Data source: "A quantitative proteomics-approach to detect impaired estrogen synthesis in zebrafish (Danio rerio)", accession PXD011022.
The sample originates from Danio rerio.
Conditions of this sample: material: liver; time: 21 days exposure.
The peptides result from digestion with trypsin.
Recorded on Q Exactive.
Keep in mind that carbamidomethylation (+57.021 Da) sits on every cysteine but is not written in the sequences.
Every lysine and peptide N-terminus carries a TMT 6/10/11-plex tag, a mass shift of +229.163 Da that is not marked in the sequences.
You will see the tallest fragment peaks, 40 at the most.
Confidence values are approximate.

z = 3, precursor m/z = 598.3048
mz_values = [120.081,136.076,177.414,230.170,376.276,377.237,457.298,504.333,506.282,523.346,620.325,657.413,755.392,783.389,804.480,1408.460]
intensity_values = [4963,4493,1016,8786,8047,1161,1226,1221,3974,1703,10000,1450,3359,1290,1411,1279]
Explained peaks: y1+ +K 376.28, y2+ +F 523.35, b1+ +F 377.24, b2+ +E 506.28, b3+ +N 620.33, b4+ +Y 783.39, a4+ 755.39, imm F 120.08, imm Y 136.08, intact tag 230.17
Sequences that fit:
  FENYVNNCFK, secure, 99%
Modifications: only the fixed ones
Formula: C76[13C]8H123N17[15N]2O22S
Calculated mass: 1791.9020 Da
Precursor mass error: -5.2 ppm
Intensity explained: 86%
Backbone bonds with an ion: 6 of 9
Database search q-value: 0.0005
Protein: Nucleophosmin (npm1a, E7FCU0)
Position in protein: 252-261
Residues whose order the peaks leave open: V5-C8